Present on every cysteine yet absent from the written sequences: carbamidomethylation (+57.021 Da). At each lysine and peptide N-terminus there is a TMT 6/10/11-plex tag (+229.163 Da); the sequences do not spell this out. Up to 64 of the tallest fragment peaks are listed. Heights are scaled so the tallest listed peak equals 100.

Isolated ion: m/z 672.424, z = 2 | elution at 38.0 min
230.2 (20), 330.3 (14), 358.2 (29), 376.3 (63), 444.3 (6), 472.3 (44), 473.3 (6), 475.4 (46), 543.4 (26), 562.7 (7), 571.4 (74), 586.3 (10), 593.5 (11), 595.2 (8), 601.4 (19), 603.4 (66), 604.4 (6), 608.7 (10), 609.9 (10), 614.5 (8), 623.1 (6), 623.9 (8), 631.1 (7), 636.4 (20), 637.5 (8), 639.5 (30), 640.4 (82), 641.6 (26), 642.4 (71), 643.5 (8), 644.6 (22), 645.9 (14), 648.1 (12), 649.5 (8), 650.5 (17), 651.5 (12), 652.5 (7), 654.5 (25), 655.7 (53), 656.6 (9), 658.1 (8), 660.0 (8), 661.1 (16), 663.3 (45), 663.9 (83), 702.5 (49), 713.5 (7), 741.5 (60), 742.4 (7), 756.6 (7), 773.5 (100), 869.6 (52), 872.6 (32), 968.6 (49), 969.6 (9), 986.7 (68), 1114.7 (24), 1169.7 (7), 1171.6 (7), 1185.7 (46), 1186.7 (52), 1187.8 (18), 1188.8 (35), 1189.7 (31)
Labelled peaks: 330.3 -> a1; 358.2 -> b1; 376.3 -> y1; 444.3 -> a2; 472.3 -> b2; 473.3 -> b2 13C; 475.4 -> y2; 543.4 -> a3; 571.4 -> b3; 586.3 -> y3-NH3; 603.4 -> y3; 604.4 -> y3 13C; 614.5 -> a4; 642.4 -> b4; 643.5 -> b4 13C; 663.3 -> precursor-H2O²⁺; 702.5 -> y4; 713.5 -> a5; 741.5 -> b5; 742.4 -> b5 13C; 756.6 -> y5-NH3; 773.5 -> y5; 869.6 -> b6; 872.6 -> y6; 968.6 -> b7; 969.6 -> b7 13C; 986.7 -> y7
Plausible peptides: {"QNVAVQVK": 0.99}
Modifications: only the fixed ones
Molecular formula: C54[13C]8H108N14[15N]2O16
Calculated mass: 1342.8338 Da
Matched intensity: 55%
Species: Homo sapiens
Residues the ladder does not order: none

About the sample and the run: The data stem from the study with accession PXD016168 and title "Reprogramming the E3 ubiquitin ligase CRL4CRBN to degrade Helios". The analysed material came from Homo sapiens. Experimental condition: run type: fraction series; strain: Jurkat; material: cells; health: T-cell acute lymphoblastic leukemia cell line; time: 4 hours; tmt channels: vehicle (DMSO) x3, ALV1 1 µM, ALV2 1 µM; fraction: 9. Digested with trypsin. Acquired on Orbitrap Fusion Lumos with CID. The fragment scans are low resolution (about ±0.5 m/z).